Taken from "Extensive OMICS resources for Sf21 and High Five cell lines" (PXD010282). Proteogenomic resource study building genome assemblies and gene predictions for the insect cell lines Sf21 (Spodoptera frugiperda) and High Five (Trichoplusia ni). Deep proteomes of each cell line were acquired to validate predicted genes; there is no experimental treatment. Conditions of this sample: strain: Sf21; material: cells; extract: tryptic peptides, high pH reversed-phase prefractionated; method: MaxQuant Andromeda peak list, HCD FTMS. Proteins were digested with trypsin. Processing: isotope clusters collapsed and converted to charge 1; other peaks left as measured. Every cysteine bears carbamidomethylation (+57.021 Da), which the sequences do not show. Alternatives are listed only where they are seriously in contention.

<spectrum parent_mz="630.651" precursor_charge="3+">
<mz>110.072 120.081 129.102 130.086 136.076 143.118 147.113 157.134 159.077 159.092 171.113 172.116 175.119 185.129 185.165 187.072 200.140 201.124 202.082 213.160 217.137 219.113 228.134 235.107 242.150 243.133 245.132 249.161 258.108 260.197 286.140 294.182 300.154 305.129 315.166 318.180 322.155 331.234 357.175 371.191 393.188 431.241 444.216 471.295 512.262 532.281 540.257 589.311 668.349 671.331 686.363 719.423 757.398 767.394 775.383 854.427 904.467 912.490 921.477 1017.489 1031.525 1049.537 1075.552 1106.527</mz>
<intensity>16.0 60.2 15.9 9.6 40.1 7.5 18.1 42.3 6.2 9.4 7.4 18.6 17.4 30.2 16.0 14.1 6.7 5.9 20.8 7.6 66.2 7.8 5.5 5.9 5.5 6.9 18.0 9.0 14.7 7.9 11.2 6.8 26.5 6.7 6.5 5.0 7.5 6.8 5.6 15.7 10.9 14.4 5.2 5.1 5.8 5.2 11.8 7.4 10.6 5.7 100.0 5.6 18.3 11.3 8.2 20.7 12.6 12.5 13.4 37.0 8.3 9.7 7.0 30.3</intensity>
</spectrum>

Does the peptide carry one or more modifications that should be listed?
No.

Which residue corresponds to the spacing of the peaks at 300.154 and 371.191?
A difference of 71.037 is observed; it matches alanine (A), residue mass 71.037.

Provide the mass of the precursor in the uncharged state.
Take the m/z, subtract 1.00728, multiply what remains by 3, and you get 1888.931 Da.

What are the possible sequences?
LADAVSNISDFAPGTHFK
Chance of being right: 99%

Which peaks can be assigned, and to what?
mz,ion
147.113,y1
294.182,y2
431.241,y3
532.281,y4
589.311,y5
686.363,y6
757.398,y7
904.467,y8
1106.527,y10
185.129,b2
300.154,b3
371.191,b4
671.331,b7
129.102,y1-H2O
130.086,y1-NH3
668.349,y6-H2O
767.394,b8-NH3
854.427,b9-NH3
157.134,a2
143.118,internal-AV-CO
159.077,internal-GT
171.113,internal-AV
187.072,internal-AD
200.140,internal-NI-CO
201.124,internal-IS
202.082,internal-SN
219.113,internal-FA
228.134,internal-NI
258.108,internal-ADA
286.140,internal-DAV
315.166,internal-SNI
357.175,internal-ADAV
393.188,internal-PGTH
540.257,internal-PGTHF
110.072,immonium H
120.081,immonium F

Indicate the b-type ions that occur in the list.
b2, b3, b4 and b7.

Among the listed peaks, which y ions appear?
y1, y2, y3, y4, y5, y6, y7, y8 and y10.

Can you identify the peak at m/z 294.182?
mz=294.182; ion=y2; description=the last 2 residues (FK), charge 1+